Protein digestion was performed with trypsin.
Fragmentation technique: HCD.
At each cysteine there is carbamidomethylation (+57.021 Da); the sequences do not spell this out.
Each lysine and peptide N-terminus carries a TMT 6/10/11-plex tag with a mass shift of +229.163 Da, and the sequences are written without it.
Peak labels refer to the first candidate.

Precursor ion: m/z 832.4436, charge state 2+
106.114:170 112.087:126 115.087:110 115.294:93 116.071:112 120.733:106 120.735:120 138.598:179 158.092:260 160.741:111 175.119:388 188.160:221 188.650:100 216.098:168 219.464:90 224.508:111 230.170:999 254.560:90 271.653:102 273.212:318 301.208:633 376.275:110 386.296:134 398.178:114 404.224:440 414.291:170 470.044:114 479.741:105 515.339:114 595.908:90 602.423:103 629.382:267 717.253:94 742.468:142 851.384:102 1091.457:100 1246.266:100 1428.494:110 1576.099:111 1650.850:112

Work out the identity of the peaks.
175.119 [y1], 404.224 [y3], 851.384 [y8], 301.208 [b1], 414.291 [b2], 515.339 [b3], 629.382 [b4], 742.468 [b5], 158.092 [y1-17], 273.212 [a1], 386.296 [a2], 216.098 [internal TN], 112.087 [R-17 immonium], 230.170 [whole tag]

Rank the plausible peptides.
ALTNIASGTSDQTR
Conf.: almost certain

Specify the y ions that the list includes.
y1, y3 and y8.